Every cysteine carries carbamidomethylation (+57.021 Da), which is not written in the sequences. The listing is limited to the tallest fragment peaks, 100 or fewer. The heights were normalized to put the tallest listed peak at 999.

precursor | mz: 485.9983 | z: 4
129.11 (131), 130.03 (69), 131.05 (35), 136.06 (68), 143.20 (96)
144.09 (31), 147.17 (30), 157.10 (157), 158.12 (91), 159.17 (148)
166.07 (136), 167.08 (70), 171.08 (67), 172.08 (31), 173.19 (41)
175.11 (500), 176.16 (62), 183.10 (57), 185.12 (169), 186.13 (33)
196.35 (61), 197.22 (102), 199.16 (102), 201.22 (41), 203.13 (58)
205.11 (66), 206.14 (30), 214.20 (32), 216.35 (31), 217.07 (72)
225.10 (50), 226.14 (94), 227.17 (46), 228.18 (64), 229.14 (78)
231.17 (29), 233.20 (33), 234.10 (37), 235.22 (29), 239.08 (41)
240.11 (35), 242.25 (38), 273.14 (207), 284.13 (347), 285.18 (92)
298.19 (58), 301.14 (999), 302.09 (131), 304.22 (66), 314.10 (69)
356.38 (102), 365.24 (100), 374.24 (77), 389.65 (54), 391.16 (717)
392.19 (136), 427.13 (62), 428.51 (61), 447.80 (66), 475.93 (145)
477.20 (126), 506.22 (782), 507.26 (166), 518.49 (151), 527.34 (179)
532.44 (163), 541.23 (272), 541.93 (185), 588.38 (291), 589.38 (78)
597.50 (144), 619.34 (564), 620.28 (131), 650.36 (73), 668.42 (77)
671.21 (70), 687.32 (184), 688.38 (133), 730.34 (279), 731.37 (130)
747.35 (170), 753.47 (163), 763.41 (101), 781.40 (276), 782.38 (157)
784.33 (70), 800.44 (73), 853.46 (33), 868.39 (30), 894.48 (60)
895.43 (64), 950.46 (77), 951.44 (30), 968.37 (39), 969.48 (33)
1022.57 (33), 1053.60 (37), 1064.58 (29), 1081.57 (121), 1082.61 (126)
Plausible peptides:
1. YHPKEEPSLIQIDSER 99%
Elemental formula: C85H133N23O29
Matched intensity: 48%
Source protein: Small ribosomal subunit protein bS16 (rpsP, A0QV37)
Location: 40-55
Taxon: Mycolicibacterium smegmatis
Precursor neutral mass: 1939.964 Da
Order not fixed by the main ion series: Y1-H2, P3-E6, P7-S8
Peak identities:
ion	m/z
y1-H2O	157.10
y1	175.11
a2	273.14
b2	301.14
y2	304.22
y3	391.16
y3 M+1	392.19
b8-H2O²⁺	475.93
y4	506.22
y4 M+1	507.26
b9-H2O²⁺	532.44
b9²⁺	541.23
y5	619.34
y5 M+1	620.28
y6-NH3	730.34
y6-NH3 M+1	731.37
y6	747.35
y13-H2O²⁺	763.41
b6	784.33
b8-H2O	950.46
b8	968.37
b9	1081.57

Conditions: The sample was taken from Mycolicibacterium smegmatis. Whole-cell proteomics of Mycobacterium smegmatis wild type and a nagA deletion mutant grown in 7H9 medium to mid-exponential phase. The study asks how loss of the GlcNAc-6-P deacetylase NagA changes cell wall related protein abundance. Experimental condition: material: whole cells; medium: Middlebrook 7H9; time: mid-exponential phase (OD600 0.8); genotype: wild type. Digestion protease: trypsin. Mass spectrometer used: Orbitrap Fusion. Fragment tolerance: 0.5 m/z.